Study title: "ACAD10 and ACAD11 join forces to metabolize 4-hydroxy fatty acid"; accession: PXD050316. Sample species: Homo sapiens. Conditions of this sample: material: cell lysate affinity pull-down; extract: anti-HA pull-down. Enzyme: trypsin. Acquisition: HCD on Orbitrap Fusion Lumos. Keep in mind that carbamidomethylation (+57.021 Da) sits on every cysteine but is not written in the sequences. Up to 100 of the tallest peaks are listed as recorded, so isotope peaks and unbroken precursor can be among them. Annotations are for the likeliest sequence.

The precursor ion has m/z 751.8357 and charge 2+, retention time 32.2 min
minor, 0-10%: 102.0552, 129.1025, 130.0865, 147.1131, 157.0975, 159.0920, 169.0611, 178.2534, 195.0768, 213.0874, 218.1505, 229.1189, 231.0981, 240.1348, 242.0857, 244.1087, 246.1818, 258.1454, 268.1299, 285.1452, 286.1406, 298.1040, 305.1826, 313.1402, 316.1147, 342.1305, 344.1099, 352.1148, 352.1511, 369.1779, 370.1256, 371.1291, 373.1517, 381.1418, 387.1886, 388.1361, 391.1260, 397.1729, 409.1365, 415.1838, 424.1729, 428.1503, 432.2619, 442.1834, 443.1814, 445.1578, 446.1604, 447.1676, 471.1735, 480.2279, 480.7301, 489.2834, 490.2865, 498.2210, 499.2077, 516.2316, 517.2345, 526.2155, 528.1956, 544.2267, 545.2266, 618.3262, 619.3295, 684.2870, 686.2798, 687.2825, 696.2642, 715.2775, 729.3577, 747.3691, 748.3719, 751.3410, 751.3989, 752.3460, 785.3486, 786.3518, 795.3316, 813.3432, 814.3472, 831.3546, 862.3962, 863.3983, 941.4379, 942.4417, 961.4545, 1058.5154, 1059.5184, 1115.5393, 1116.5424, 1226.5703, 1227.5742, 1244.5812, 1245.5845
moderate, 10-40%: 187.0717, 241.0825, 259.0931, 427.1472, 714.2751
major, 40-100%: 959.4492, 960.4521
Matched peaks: 147.1131 y1+ +K; 246.1818 y2+ +V; 432.2619 y3+ +W; 489.2834 y4+ +G; 618.3262 y5+ +E; 747.3691 y6+ +E; 862.3962 y7+ +D; 959.4492 y8+ +P; 480.2279 y8++; 1058.5154 y9+ +V; 1115.5393 y10+ +G; 1244.5812 y11+ +E; 259.0931 b2+ +EE; 388.1361 b3+ +E; 445.1578 b4+ +G; 544.2267 b5+ +V; 129.1025 y1-H2O+; 130.0865 y1-NH3+; 729.3577 y6-H2O+; 941.4379 y8-H2O+; 1226.5703 y11-H2O+; 241.0825 b2-H2O+; 370.1256 b3-H2O+; 427.1472 b4-H2O+; 526.2155 b5-H2O+; 102.0552 a1+; 231.0981 a2+; 516.2316 a5+; 157.0975 int(GV); 169.0611 int(EG-H2O); 187.0717 int(EG); 213.0874 int(PD); 244.1087 int(GW); 268.1299 int(EGV-H2O); 286.1406 int(EGV); 298.1040 int(EEG-H2O); 316.1147 int(EEG); 342.1305 int(PDE); 369.1779 int(GVPD); 373.1517 int(EGW); 415.1838 int(EEGV); 471.1735 int(PDEE); 528.1956 int(PDEEG); 714.2751 int(PDEEGW); 159.0920 imm W; 242.0857 b2-H2O+ iso1; 371.1291 b3-H2O+ iso1; 428.1503 b4-H2O+ iso1; 446.1604 b4+ iso1; 480.7301 y8++ iso1; 490.2865 y4+ iso1; 517.2345 a5+ iso1; 545.2266 b5+ iso1; 619.3295 y5+ iso1; 715.2775 int(PDEEGW) iso1; 748.3719 y6+ iso1; 863.3983 y7+ iso1; 942.4417 y8-H2O+ iso1; 960.4521 y8+ iso1; 961.4545 y8+ iso2; 1059.5184 y9+ iso1; 1116.5424 y10+ iso1; 1227.5742 y11-H2O+ iso1; 1245.5845 y11+ iso1
Putative IDs: {"EEEGVPDEEGWVK": 0.99}
Mods: none
Elemental formula: C65H95N15O26
Calculated monoisotopic mass: 1501.6573 Da
Mass error: -0.3 ppm
Explained intensity: 81%
Bond coverage: 11 of 12
Neutral mass: 1501.657 Da
Residues the ladder does not order: none